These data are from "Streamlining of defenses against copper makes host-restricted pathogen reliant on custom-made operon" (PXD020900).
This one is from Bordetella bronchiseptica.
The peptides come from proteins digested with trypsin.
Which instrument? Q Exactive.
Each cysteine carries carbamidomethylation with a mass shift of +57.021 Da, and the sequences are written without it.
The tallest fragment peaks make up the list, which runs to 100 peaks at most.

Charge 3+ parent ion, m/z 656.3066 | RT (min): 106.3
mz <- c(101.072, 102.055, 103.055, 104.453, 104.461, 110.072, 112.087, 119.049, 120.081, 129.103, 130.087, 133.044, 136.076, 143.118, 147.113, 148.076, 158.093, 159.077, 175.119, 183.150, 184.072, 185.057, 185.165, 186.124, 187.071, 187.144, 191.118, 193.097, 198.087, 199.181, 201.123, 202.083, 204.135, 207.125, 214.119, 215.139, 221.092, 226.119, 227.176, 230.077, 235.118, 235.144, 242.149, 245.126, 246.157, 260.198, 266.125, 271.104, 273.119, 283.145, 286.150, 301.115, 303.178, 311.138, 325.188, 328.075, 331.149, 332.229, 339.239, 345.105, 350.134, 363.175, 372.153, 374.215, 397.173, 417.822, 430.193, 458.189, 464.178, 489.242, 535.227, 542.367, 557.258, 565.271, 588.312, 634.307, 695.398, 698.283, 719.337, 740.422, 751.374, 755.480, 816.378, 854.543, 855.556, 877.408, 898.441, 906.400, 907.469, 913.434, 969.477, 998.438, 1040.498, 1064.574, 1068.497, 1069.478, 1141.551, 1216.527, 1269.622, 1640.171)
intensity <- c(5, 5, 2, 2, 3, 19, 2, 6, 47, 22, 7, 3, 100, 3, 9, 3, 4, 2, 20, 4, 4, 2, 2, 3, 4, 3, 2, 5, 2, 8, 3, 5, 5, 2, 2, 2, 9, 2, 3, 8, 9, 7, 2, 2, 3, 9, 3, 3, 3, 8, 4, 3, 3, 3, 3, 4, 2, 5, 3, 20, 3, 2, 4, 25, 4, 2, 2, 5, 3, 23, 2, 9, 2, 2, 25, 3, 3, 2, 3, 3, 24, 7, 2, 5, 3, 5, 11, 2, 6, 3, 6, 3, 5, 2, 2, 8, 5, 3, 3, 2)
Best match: YGENPHQTAAFYVDAQR, secure
Modified residues: none
Error: +0.5 ppm
Bonds covered: 13 of 16
Organism: Bordetella bronchiseptica
Matched peaks: 136.08 = Imm-Y, 120.08 = Imm-F, 588.31 = y5, 374.22 = y3, 751.37 = y6, 489.24 = y4, 175.12 = y1, 110.07 = Imm-H, 898.44 = y7, 235.12 = int PH, 221.09 = b2, 283.15 = int FY-28, 1069.48 = b10, 969.48 = y8, 102.06 = Imm-E, 1141.55 = y10, 193.10 = a2, 101.07 = Imm-Q, 158.09 = y1-17, 187.07 = int GE, 286.15 = y2-17, 1269.62 = y11, 1216.53 = b11, 303.18 = y2, 350.13 = b3, 311.14 = int FY, 998.44 = b9, 464.18 = b4, 266.13 = int HQ, 301.12 = int GEN, 207.13 = int PH-28, 159.08 = int GE-28, 698.28 = b6, 112.09 = Imm-R-17, 363.18 = int PHQ, 245.13 = y4(2+)